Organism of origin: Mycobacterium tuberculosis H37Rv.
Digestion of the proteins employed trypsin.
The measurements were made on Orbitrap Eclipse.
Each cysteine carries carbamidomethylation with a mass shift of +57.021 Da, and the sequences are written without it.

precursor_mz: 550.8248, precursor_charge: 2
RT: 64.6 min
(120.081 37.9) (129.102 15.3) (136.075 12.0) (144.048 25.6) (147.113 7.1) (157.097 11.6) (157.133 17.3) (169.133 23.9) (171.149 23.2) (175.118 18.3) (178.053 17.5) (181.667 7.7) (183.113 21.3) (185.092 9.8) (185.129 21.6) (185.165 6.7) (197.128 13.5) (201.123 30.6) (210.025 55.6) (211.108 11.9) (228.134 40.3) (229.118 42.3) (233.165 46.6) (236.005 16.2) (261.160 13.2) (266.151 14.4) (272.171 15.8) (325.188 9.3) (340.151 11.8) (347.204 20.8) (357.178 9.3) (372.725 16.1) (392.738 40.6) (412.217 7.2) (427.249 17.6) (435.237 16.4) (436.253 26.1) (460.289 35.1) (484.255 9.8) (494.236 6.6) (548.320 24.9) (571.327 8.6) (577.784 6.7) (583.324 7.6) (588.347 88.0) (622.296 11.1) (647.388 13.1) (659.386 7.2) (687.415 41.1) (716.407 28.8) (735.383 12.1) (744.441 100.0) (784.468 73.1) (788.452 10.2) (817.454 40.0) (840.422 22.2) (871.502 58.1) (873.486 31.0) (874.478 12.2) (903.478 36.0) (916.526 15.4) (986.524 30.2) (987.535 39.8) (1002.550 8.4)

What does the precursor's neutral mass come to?
By the relation M = (m/z − 1.00728) × 2, M is 1099.635 Da.

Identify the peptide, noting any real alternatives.
IAVTGASGVLGR
Estimated confidence: near certain
Other contenders: -

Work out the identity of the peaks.
175.118 (y1) | 588.347 (y6) | 659.386 (y7) | 716.407 (y8) | 817.454 (y9) | 916.526 (y10) | 185.129 (b2) | 571.327 (y6-17) | 157.133 (a2)
Probable co-eluting peptide: LNEPVIYPR (2+), giving 228.134 (b2) | 272.171 (y2) | 357.178 (b3) | 435.237 (y3) | 548.320 (y4) | 647.388 (y5) | 744.441 (y6) | 873.486 (y7) | 987.535 (y8)